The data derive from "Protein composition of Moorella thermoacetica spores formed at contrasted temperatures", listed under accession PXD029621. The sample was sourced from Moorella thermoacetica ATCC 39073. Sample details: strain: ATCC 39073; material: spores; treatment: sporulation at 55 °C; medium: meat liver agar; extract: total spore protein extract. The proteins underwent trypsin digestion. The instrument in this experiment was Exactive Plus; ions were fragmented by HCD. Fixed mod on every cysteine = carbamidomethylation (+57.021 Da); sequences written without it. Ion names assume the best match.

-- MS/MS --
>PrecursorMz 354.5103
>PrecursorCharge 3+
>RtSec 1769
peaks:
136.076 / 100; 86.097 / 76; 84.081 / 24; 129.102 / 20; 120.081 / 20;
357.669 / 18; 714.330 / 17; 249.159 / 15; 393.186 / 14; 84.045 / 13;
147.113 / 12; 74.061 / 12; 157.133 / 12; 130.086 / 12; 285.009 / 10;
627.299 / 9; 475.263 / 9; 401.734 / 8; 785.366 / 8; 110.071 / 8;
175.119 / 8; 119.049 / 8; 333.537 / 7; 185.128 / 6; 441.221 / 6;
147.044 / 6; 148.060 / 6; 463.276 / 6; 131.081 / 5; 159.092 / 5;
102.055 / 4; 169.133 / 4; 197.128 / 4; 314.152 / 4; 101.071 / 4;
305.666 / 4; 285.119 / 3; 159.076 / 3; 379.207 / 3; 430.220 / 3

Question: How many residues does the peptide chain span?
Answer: It has 8 residues.

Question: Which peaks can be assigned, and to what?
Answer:
148.06 y1
285.12 y2
441.22 y3
627.30 y4
314.15 y4²⁺
714.33 y5
357.67 y5²⁺
785.37 y6
393.19 y6²⁺
249.16 a2
131.08 internal AS-CO
157.13 internal LA-CO
159.08 internal AS
185.13 internal LA
430.22 internal SWR
84.05 imm E-H2O
86.10 imm L/I
102.06 imm E
110.07 imm H
136.08 imm Y
159.09 imm W

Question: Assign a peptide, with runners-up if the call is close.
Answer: YLASWRHE
Estimated confidence: almost certain, 99%

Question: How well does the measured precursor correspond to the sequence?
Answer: Calc. m/z 354.5103, error 0.0 ppm.

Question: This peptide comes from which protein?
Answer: Adenosylhomocysteinase (ahcY, Q2RKL5), residues 410 to 417; the same sequence is also encoded elsewhere (other genes: 1).

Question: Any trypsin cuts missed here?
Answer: The enzyme failed to cut after R6, giving a count of 1.